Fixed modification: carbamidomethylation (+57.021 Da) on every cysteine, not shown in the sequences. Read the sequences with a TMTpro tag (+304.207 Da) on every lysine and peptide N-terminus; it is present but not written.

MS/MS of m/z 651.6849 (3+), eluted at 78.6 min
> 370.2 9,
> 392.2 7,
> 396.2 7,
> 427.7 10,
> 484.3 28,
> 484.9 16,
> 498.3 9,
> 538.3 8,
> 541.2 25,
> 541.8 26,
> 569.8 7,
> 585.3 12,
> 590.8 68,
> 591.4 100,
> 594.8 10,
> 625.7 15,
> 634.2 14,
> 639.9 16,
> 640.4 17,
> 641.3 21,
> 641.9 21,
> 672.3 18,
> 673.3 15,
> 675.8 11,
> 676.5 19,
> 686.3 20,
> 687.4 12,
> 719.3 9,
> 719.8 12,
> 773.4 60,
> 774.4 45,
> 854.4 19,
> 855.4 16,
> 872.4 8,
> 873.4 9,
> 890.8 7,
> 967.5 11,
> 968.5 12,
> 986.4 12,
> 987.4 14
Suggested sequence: FAYPAINVTSSQTLH - 0.99
Theoretical neutral mass: 1952.0328 Da; Explained intensity: 43%; Cleavages seen: 10 of 14; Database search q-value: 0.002; Stretches of unproven order: F1-Y3, T13-H15
Labelled peaks:
> 370.2 9 y3,
> 392.2 7 b4++,
> 396.2 7 n/a,
> 427.7 10 y8-H2O++ or b5++,
> 484.3 28 n/a,
> 484.9 16 n/a,
> 498.3 9 y4,
> 538.3 8 n/a,
> 541.2 25 b7++ or y10-H2O++,
> 541.8 26 n/a,
> 569.8 7 n/a,
> 585.3 12 y5,
> 590.8 68 b8++,
> 591.4 100 n/a,
> 594.8 10 n/a,
> 625.7 15 n/a,
> 634.2 14 y12++,
> 639.9 16 n/a,
> 640.4 17 n/a,
> 641.3 21 n/a,
> 641.9 21 b9++,
> 672.3 18 y6,
> 673.3 15 n/a,
> 675.8 11 b10-H2O++,
> 676.5 19 n/a,
> 686.3 20 b3,
> 687.4 12 n/a,
> 719.3 9 n/a,
> 719.8 12 n/a,
> 773.4 60 y7,
> 774.4 45 n/a,
> 854.4 19 b5,
> 855.4 16 n/a,
> 872.4 8 y8,
> 873.4 9 n/a,
> 890.8 7 n/a,
> 967.5 11 b6,
> 968.5 12 n/a,
> 986.4 12 y9,
> 987.4 14 n/a

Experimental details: The sample was obtained from Streptomyces formicae. Sample details: material: whole-cell biomass; medium: SFM agar; time: 5 days growth. Digestion protease: trypsin. The spectra come from Orbitrap Eclipse, and fragmentation was by CID. MS2 resolution: low (0.5 m/z tolerance).